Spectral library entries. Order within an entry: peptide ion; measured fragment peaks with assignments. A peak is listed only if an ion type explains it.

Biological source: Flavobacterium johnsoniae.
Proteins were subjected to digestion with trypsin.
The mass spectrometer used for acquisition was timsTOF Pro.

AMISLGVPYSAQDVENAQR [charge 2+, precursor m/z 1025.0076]
672.375=100 b7
1377.633=77 y12
654.366=31 b7-H2O
573.302=28 b6
644.376=14 a7
516.280=14 b5
932.486=12 b9
488.252=11 y4
959.451=7 y8
1016.003=6 precursor-H2O²⁺
689.318=6 y12²⁺
1533.716=6 y14
815.391=5 y15-NH3²⁺
716.360=5 y6
823.905=5 y15²⁺
357.212=5 int. SLGV
445.247=4 int. MISL
498.272=4 b5-H2O
1090.560=4 b11
662.274=3 int. PYSAQD
1280.602=3 y11
1200.625=3 b12-H2O
547.247=2 int. PYSAQ
1019.534=2 b10
617.293=2 y5
Est. probability: 99%